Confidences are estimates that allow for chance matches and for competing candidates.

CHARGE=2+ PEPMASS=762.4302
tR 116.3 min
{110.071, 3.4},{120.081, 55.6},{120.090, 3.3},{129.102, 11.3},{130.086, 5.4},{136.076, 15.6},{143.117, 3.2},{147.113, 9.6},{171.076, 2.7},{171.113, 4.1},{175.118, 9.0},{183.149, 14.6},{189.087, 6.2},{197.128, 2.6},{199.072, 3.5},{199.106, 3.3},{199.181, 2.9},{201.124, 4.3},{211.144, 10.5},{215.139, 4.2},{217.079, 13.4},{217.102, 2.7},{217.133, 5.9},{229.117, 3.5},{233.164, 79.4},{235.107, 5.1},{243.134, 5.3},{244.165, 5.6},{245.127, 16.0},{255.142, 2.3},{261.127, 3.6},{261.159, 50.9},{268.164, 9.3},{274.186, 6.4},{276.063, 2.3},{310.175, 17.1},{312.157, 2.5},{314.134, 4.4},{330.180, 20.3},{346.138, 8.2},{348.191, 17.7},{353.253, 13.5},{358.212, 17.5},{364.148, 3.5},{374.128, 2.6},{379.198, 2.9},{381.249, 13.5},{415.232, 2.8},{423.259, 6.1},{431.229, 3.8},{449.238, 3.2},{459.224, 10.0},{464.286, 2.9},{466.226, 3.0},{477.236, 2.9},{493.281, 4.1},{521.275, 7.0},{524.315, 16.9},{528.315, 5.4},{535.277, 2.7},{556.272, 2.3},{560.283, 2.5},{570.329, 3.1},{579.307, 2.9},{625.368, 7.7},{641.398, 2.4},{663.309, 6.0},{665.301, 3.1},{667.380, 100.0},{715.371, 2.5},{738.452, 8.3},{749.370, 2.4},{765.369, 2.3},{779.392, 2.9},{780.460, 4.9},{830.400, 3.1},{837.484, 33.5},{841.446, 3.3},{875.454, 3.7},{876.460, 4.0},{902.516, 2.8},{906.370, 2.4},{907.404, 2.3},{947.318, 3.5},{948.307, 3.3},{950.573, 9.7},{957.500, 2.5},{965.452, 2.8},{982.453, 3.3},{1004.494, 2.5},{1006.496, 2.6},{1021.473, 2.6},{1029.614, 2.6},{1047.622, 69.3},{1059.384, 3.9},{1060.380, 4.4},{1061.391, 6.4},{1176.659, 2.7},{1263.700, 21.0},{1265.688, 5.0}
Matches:
1. LFSEPLGIPFIYK (confidence 99%)
PTMs: none
Calculated mass: 1522.8436 Da
Bond coverage: 11 of 12
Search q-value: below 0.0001
Protein match: Hydrolase (BATR1942_11160, A0ABM5LYZ8)
Taxon: Bacillus atrophaeus
Measured neutral mass: 1522.846 Da
Ion assignments: imm(F) 120.081; y1-18 129.102; y1-17 130.086; imm(Y) 136.076; int(LG-28) 143.117; y1 147.113; int(LG) 171.113; int(PL-28) 183.149; int(PL) 211.144; int(PF-28) 217.133; a2 233.164; int(FS) 235.107; int(PF) 245.127; b2 261.159; int(PLG) 268.164; y2 310.175; int(SEP) 314.134; b3-18 330.180; int(FSE-18) 346.138; b3 348.191; int(IPF) 358.212; int(FSE) 364.148; int(PLGI) 381.249; int(GIPF) 415.232; y3 423.259; a4 449.238; b4-18 459.224; b4 477.236; int(PFIY) 521.275; y9^2+ 524.315; b5-18 556.272; y4 570.329; int(PLGIPF) 625.368; y5 667.380; y6 780.460; y7 837.484; y8 950.573; y9 1047.622; y10 1176.659; y11 1263.700

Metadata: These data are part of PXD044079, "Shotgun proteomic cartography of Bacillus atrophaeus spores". Source organism: Bacillus atrophaeus ATCC 9372. Conditions of this sample: strain: ATCC 9372; material: spores; extract: SDS-PAGE single band, trypsin digest. For digestion, trypsin was used. Data acquired on Q Exactive HF.